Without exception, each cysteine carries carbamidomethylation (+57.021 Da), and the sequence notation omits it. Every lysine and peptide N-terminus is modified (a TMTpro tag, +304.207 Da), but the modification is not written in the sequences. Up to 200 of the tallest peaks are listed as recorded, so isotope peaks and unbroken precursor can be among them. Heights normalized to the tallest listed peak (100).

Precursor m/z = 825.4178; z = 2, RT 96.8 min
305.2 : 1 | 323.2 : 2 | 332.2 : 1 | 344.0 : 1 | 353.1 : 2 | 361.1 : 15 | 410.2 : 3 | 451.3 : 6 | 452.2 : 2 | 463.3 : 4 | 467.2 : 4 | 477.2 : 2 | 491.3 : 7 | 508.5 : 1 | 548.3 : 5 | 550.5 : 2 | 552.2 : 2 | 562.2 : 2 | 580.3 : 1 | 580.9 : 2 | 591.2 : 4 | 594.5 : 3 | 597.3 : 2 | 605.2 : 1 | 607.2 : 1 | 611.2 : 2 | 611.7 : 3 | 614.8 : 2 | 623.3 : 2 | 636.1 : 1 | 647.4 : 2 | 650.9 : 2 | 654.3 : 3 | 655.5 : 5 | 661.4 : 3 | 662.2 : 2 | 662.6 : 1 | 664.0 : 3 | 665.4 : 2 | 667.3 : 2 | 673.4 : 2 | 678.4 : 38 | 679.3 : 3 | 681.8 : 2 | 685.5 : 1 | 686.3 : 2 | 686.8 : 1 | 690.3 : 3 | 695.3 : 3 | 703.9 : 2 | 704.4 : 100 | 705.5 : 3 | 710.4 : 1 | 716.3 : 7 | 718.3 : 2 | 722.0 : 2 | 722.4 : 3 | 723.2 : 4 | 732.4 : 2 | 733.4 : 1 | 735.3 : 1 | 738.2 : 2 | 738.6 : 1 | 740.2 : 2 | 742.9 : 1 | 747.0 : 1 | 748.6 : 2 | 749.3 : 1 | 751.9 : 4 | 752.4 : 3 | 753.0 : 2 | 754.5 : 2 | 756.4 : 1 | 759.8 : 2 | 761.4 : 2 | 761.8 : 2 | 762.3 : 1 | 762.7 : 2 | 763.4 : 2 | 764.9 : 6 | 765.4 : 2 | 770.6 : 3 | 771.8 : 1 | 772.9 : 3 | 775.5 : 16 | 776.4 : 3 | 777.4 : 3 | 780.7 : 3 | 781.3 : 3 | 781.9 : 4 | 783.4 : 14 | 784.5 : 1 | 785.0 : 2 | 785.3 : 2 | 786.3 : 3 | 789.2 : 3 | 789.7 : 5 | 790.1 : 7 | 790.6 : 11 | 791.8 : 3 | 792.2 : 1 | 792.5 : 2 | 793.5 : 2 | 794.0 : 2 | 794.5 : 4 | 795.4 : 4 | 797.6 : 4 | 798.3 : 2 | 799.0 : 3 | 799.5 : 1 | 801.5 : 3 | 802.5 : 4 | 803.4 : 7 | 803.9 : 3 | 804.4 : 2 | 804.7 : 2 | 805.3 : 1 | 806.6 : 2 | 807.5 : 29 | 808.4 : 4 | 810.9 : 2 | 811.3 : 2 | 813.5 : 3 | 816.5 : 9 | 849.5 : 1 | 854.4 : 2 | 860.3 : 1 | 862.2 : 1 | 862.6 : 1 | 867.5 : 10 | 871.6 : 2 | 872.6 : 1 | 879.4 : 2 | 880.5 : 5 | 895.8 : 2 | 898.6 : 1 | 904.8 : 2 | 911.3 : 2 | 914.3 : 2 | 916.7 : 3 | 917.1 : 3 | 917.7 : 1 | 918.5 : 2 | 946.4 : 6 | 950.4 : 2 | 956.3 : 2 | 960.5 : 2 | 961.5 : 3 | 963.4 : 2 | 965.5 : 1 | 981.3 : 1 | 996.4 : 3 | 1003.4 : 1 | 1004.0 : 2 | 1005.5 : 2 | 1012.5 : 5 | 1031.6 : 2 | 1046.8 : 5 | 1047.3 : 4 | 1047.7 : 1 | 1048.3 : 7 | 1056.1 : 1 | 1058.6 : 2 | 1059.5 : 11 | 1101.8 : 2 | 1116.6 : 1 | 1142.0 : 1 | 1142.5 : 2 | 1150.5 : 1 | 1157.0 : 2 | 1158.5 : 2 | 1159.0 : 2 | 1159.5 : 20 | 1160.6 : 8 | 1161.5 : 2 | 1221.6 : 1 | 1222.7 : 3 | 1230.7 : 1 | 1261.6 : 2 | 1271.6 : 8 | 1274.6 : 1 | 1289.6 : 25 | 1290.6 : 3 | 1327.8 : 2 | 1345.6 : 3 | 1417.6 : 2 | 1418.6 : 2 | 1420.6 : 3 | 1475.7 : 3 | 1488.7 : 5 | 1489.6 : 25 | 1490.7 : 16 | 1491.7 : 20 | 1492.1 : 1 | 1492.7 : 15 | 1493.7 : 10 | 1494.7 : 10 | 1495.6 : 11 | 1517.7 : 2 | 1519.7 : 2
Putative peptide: WYEYITEWR
Confidence: 99%
Modifications: only the fixed ones | Elemental formula: C74[13C]7H109N15[15N]2O20 | Monoisotopic mass: 1648.8210 Da | Precursor mass error: +0.0 ppm | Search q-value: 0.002 | Source protein: Amine oxidase (KY5_6313, A0A291QHY4) | Protein positions: 198-206 | Species: Streptomyces formicae | Residues whose order the peaks leave open: T6-E7
Fragment annotation: 361.1 y2, 463.3 a1, 491.3 b1, 591.2 y4, 654.3 b2, 704.4 y5, 705.5 y5 13C, 765.4 b3-H2O, 783.4 b3, 784.5 b3 13C, 816.5 precursor-H2O++, 867.5 y6, 946.4 b4, 996.4 y7, 1059.5 b5, 1159.5 y8, 1271.6 b7-H2O, 1289.6 b7, 1290.6 b7 13C, 1475.7 b8

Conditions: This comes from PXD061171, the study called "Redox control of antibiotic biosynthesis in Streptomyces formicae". Species sampled: Streptomyces formicae. Experimental condition: material: whole-cell biomass; medium: SFM agar; time: 5 days growth. Digestion was done with trypsin. Acquired on Orbitrap Eclipse with CID. Fragments were measured at unit resolution, so match them within 0.5 m/z.